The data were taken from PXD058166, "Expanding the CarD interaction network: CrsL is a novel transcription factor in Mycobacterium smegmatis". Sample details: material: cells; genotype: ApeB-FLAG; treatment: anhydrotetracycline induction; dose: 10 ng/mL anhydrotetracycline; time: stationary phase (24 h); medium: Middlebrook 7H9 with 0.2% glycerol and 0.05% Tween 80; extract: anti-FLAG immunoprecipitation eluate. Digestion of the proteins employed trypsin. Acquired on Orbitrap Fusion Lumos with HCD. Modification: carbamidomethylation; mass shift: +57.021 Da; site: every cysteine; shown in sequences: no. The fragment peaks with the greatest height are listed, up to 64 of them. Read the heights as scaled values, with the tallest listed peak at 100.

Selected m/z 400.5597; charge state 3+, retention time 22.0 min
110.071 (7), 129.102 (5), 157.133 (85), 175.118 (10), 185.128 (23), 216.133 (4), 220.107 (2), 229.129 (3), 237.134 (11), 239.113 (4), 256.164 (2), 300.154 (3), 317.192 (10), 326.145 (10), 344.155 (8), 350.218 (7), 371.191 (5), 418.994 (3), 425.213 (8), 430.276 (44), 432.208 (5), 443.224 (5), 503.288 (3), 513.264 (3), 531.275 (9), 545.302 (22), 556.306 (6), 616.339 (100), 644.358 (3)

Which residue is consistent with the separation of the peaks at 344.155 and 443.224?
The peaks are 99.069 apart, matching valine (V) with residue mass 99.068.

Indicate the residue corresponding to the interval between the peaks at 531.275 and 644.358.
Between the peaks lies a gap of 113.083, matching leucine or isoleucine (L/I), for which the residue mass is 113.084.

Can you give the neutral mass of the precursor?
With 1.00728 as the proton mass, (m/z − 1.00728) × 3 = 1198.657 Da.

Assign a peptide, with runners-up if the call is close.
{"SKTDVLIVHTS": 0.99}

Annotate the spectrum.
Imm-H = 110.071 | b2 = 216.133 | b3-NH3 = 300.154 | y3-H2O = 326.145 | y3 = 344.155 | y4-H2O = 425.213 | b4 = 432.208 | y4 = 443.224 | b5-H2O = 513.264 | b5 = 531.275 | y5 = 556.306 | b6 = 644.358
Probably co-isolated: AIADIAAR, charge 2, m/z 400.73; its peaks: y1 = 175.118 | b2 = 185.128 | b3 = 256.164 | y3 = 317.192 | b4 = 371.191 | y4 = 430.276 | y5 = 545.302 | y6 = 616.339